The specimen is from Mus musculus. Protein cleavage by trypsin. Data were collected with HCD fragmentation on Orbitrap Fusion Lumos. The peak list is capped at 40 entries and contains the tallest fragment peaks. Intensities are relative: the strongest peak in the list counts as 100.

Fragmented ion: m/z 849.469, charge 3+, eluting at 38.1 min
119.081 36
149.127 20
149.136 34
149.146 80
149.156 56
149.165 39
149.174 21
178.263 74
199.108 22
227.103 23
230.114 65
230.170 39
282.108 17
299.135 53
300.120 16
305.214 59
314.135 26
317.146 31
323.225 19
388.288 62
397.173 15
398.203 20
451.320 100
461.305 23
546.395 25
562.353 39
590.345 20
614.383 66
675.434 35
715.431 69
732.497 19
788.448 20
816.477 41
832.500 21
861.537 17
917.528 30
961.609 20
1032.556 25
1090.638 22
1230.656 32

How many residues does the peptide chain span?
Number of residues: 17.

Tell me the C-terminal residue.
It is lysine (K).

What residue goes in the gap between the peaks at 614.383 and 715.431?
The peaks are 101.048 apart, matching threonine (T) with residue mass 101.048.

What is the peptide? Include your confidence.
- TQSVLK(+304.21)EPEPTDTTTYK(+304.21) (firm)

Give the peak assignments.
PT internal 199.11, EP internal 227.10, b2+ 230.11, b3-H2O+ 299.14, b3-NH3+ 300.12, intact tag 305.21, PTD internal 314.14, b3+ 317.15, b4-H2O+ 398.20, y1+ 451.32, LK(+304.21) internal 546.40, K(+304.21)E internal 562.35, y2+ 614.38, LK(+304.21)E internal 675.43, y3+ 715.43, SVLK(+304.21) internal 732.50, K(+304.21)EPE internal 788.45, y4+ 816.48, y5+ 917.53, b6+ 961.61, y6+ 1032.56, b7+ 1090.64, y8+ 1230.66

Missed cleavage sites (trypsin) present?
The count is 1, after K6.